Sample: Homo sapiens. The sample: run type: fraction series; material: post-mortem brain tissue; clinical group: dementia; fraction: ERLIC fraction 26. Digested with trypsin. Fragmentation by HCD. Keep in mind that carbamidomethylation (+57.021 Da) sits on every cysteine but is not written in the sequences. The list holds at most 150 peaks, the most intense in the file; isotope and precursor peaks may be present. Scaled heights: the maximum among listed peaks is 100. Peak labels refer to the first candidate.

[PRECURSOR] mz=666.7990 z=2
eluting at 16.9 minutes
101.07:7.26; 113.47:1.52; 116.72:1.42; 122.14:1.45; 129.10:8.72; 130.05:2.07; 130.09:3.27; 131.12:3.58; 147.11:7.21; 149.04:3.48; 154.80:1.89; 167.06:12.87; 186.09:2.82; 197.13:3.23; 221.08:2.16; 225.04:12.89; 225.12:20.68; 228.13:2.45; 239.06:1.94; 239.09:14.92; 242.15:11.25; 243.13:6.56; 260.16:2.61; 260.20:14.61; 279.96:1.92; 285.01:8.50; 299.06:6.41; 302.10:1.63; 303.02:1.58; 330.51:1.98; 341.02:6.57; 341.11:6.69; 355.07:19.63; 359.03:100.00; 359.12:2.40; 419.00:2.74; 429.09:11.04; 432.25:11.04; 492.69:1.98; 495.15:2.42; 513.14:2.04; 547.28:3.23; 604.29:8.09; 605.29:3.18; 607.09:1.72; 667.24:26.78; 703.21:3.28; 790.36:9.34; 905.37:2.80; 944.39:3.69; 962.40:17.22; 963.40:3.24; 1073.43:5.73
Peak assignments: [(101.07, "imm. Q"), (129.10, "y1-18"), (130.05, "b1"), (130.09, "y1-17"), (147.11, "y1"), (225.12, "b2-18"), (243.13, "b2"), (260.20, "y2"), (302.10, "internal DGE"), (359.12, "internal GDGE"), (432.25, "y4"), (547.28, "y5"), (604.29, "y6"), (605.29, "y6 iso1"), (790.36, "y8"), (905.37, "y9"), (944.39, "y10-18"), (962.40, "y10"), (963.40, "y10 iso1"), (1073.43, "y11-17")]
Proposed sequence: (+42.01)-SIQGDGEGDGDLK, 99%
Modifications: acetylation on the N-terminus | Mass error: -0.5 ppm | Matched intensity: 33% | Cleavages seen: 10 of 12 | Source protein: Beta-soluble NSF attachment protein (NAPB, Q9H115) | Organism: Homo sapiens | Precursor neutral mass: 1331.583 Da | Order not fixed by the main ion series: G6-E7, G10-D11